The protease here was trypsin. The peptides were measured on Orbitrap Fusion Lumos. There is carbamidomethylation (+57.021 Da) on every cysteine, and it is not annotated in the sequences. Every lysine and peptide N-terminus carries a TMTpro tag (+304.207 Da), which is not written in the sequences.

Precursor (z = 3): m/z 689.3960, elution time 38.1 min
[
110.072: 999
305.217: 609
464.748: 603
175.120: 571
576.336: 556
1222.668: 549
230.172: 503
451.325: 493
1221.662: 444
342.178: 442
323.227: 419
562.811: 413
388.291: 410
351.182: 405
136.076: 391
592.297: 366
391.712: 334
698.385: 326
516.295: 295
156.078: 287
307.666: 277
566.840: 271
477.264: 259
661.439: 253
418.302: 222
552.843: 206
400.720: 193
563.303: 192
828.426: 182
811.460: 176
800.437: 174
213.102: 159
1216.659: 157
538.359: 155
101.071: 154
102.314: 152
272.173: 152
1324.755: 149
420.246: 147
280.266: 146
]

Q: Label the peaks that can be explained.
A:
- 101.07: imm Q
- 110.07: imm H
- 305.22: cleaved tag
- 307.67: b3++
- 342.18: b4-H2O++
- 351.18: b4++
- 391.71: b5-H2O++
- 400.72: b5++
- 451.33: y1
- 464.75: b6++
- 477.26: b2
- 538.36: y2
- 562.81: b8-H2O++
- 563.30: b8-NH3++
- 698.39: y3
- 800.44: b5
- 811.46: y4

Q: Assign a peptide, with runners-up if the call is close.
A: GDHSVQLTLLCSK [secure, 98%]

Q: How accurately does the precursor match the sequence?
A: The theoretical m/z is 689.3902, which gives an error of +8.4 ppm.

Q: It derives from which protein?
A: Zinc finger RNA binding protein 2 (Zfr2, E9Q5M4), residues 603 to 615; number of other genes with the same peptide: 1.

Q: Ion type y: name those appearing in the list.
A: y1, y2, y3 and y4.

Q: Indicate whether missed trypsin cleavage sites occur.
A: No, none.